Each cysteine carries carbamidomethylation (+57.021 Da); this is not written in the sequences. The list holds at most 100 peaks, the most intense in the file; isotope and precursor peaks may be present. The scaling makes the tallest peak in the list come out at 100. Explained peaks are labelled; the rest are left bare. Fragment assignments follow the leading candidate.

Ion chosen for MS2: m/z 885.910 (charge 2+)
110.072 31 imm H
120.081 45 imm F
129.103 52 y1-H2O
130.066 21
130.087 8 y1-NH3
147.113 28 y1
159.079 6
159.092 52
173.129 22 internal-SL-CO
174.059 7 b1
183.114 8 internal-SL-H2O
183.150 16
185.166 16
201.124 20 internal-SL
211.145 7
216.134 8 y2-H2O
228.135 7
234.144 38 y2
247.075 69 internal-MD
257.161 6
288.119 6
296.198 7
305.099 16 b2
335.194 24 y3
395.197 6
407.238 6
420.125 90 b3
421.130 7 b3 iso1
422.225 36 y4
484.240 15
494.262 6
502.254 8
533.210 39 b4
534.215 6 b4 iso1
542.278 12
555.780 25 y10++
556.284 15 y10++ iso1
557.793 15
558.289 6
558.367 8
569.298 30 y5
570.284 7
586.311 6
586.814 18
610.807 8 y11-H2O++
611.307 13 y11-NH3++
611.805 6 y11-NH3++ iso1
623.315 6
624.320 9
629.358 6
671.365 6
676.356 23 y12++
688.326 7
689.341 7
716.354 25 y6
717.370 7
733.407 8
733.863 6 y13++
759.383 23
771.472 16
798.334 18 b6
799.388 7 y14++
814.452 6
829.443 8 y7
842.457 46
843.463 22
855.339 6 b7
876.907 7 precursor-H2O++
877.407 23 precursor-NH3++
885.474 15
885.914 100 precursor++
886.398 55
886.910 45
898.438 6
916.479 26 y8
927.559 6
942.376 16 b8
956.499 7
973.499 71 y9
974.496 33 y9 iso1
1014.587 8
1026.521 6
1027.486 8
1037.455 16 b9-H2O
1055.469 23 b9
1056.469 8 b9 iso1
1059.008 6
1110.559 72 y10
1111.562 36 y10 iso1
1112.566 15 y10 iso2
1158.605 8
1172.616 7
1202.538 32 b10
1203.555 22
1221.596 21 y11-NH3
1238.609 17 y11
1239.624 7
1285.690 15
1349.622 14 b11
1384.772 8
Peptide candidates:
#1 [+42.0106]-MMDLQHGSLFFSTSK: 99%
Modified residues: acetylation on the N-terminus; Molecular formula: C78H119N19O24S2; Calculated monoisotopic mass: 1769.8117 Da; Explained intensity: 66%; Backbone bonds with an ion: 14 of 14; Protein match: L-lactate dehydrogenase C chain (LDHC, P07864); Position in protein: 62-76; Order not fixed by the main ion series: none

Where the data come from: The sample under study is from Homo sapiens. Fragmentation type: HCD.